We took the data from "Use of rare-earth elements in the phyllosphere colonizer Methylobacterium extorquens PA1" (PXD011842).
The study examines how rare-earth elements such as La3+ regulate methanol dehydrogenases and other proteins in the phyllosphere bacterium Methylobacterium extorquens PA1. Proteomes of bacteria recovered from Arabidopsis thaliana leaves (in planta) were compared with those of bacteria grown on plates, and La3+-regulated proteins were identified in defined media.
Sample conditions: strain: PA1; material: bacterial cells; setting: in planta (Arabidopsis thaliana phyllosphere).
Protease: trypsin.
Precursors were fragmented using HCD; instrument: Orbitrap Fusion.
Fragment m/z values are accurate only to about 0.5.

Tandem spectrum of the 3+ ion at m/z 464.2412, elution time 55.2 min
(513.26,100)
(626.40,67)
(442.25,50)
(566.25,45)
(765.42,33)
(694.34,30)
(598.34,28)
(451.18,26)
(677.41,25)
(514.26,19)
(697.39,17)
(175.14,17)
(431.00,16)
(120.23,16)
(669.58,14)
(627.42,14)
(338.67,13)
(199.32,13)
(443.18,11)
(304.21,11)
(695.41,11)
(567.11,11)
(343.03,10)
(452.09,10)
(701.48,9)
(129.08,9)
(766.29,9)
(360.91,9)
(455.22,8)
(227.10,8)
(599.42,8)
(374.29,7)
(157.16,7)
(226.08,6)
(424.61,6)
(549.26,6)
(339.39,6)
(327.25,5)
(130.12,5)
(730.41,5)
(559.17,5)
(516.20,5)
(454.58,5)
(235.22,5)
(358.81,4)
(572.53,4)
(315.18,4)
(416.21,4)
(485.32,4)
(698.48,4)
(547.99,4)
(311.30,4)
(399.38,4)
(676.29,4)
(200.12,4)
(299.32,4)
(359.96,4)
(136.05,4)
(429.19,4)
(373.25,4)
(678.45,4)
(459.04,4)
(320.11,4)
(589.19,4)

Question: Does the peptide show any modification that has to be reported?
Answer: No, there is none to report.

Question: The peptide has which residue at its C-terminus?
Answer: Arginine, written R.

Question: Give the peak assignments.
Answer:
513.26 b5
626.40 b6
442.25 b4
566.25 y4
765.42 y6
694.34 y5
451.18 y3
514.26 b5 13C
697.39 b7
175.14 y1
120.23 F immonium
627.42 b6 13C
443.18 b4 13C
304.21 y2
695.41 y5 13C
567.11 y4 13C
452.09 y3 13C
129.08 a1
766.29 y6 13C
157.16 y1-18
549.26 y4-17
327.25 b3
698.48 b7 13C
676.29 y5-18
299.32 a3

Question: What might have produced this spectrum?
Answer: RGLDALAQDFER (almost certain)

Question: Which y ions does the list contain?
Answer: y1, y2, y3, y4, y5 and y6.

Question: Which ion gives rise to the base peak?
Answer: m/z 513.26 is assigned as b5, that is, the first 5 residues (RGLDA), charge 1+.

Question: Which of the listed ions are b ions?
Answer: b3, b4, b5, b6 and b7.